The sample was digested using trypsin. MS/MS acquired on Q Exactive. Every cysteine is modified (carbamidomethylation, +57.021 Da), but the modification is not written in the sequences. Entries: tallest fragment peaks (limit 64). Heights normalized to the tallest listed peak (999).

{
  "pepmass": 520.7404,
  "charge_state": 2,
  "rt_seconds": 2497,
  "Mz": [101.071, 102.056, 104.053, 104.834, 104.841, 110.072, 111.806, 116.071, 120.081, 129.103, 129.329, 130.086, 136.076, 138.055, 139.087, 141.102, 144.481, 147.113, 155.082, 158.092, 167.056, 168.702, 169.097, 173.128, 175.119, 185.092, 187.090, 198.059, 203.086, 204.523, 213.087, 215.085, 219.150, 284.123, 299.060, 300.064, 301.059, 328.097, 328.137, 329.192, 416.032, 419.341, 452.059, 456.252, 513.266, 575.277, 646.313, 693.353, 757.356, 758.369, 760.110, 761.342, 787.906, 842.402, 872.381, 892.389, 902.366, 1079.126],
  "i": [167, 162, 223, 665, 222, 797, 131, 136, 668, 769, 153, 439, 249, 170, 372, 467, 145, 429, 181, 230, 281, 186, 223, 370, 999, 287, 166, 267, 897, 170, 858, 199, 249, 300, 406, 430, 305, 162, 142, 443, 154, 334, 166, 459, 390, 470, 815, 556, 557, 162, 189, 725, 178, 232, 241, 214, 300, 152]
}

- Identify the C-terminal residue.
  Lysine (K)

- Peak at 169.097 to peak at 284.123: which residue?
  The residue matching the gap of 115.026 is aspartate (D), residue mass 115.027.

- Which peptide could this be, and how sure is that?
  * APDPM[+15.9949]GPPDK	99%

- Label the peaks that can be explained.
  129.103 (y1-H2O); 757.356 (y7); 693.353 (y7-CH4SO); 141.102 (a2); 456.252 (y4); 130.086 (y1-NH3); 147.113 (y1); 513.266 (y5); 284.123 (b3); 872.381 (y8); 104.053 (imm M); 169.097 (b2)

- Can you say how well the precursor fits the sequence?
  theoretical_mz=520.7395; error=+1.7 ppm.

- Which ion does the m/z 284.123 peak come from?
  m/z 284.123 corresponds to b3, i.e. the first 3 residues (APD), charge 1+.